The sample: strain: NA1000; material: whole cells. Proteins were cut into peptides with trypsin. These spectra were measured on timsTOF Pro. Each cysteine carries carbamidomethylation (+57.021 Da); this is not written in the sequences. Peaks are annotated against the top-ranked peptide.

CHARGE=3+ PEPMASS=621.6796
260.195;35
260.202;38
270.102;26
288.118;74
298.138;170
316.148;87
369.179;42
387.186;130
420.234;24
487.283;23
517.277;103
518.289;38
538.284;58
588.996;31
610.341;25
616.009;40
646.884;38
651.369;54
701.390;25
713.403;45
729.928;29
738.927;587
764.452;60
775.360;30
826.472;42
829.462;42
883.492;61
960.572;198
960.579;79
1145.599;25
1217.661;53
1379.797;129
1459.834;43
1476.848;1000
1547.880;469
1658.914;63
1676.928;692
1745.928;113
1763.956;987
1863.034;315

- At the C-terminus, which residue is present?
  Lysine, i.e. K.

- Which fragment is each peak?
  260.20: y2 +LK
538.28: y4 +YD
651.37: y5 +L
764.45: y6 +L
960.58: y8 +PV
646.88: y11 2+ +FGK
1379.80: y12 +S
1476.85: y13 +P
738.93: y13 2+
1547.88: y14 +A
1676.93: y15 +E
1763.96: y16 +S
316.15: b3 +VSE
387.19: b4 +A
775.36: b8
1459.83: y13-NH3
729.93: y13-H2O 2+
1658.91: y15-H2O
1745.93: y16-H2O
298.14: b3-H2O
369.18: b4-H2O
616.01: precursor-NH3 3+
1863.03: precursor
288.12: internal SEA
517.28: internal PSFGK
701.39: internal PVLLYD

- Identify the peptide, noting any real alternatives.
  - VSEAPSFGKPVLLYDLK (confidence 99%)